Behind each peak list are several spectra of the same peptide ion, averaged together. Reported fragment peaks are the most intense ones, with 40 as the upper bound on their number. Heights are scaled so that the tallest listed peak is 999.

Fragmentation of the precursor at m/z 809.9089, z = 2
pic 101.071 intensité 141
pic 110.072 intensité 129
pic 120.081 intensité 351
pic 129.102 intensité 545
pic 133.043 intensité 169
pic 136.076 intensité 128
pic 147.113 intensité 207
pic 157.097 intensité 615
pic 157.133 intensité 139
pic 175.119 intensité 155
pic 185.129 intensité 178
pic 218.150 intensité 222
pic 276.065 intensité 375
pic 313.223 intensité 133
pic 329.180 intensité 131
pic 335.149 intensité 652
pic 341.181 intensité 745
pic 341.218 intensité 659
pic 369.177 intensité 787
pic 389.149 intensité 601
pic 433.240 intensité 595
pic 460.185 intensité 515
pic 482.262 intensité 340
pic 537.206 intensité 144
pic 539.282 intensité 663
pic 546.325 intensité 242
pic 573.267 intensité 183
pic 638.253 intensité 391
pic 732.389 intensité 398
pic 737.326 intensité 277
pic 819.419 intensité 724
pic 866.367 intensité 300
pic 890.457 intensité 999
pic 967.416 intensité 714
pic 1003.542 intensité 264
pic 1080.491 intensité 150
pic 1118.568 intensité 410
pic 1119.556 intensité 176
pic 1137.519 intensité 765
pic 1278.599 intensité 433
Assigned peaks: 101.071 [Imm-Q], 129.102 [a1], 133.043 [Imm-C(cam)], 147.113 [y1], 157.097 [b1], 157.133 [internal-AL-28], 185.129 [internal-AL], 218.150 [y2], 276.065 [internal-C[Carbamidomethyl]D], 313.223 [a3], 329.180 [y3-17], 341.218 [b3], 389.149 [internal-LC[Carbamidomethyl]D], 433.240 [y4], 460.185 [internal-ALC[Carbamidomethyl]D], 546.325 [y5], 732.389 [y7], 819.419 [y8], 890.457 [y9], 1003.542 [y10], 1118.568 [y11], 1119.556 [y11 iso1], 1278.599 [y12]
Ranked matches:
* [Carbamyl]-LALC[Carbamidomethyl]DIASGEISQAK [99%]
Formula: C67H115N19O25S | Calculated monoisotopic mass: 1617.8032 Da | Bonds covered: 11 of 14 | Order not fixed by the main ion series: A2-L3, G9-E10, S12-Q13

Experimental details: Sample species: Escherichia coli. Acquired with HCD fragmentation.